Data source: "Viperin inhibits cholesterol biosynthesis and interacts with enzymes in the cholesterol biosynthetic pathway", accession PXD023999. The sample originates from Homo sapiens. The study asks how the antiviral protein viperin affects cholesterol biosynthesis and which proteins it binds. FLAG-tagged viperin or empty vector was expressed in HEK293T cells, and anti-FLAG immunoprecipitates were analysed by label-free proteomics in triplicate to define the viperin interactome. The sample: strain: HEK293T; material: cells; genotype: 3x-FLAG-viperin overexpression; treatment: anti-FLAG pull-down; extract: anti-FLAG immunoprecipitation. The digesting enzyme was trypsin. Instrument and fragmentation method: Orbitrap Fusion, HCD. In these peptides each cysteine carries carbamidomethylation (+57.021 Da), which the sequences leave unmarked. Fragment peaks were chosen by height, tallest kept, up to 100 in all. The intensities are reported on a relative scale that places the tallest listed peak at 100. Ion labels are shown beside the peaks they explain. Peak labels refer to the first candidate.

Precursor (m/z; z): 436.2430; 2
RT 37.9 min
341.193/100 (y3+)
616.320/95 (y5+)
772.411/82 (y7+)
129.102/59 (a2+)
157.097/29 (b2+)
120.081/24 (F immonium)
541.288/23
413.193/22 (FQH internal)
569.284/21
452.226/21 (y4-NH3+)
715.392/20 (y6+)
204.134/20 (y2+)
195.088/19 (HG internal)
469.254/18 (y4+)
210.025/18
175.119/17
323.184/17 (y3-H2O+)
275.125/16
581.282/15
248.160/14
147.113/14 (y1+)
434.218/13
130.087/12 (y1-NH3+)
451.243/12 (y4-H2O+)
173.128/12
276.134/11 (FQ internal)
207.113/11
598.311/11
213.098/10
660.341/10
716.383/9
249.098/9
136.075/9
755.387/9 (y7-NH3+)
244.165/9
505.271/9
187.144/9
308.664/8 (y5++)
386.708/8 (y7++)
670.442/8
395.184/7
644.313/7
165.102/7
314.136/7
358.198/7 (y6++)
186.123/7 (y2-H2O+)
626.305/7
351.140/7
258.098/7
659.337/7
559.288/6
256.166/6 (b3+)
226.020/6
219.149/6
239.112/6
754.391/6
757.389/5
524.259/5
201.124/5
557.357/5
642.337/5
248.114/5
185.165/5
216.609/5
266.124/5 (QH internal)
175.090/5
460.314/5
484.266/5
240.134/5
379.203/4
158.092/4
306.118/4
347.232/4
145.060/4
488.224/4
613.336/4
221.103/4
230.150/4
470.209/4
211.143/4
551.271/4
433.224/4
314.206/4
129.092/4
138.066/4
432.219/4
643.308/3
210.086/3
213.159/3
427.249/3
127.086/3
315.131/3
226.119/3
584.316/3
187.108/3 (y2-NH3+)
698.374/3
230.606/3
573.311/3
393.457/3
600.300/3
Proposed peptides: {"VGVFQHGK": 0.99}
Molecular formula: C40H62N12O10; Calculated mass: 870.4712 Da; Error: +0.3 ppm; Matched intensity: 55%; Backbone bonds with an ion: 7 of 7; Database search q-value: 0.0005; Measured neutral mass: 870.471 Da; Termini: one end was not made by the enzyme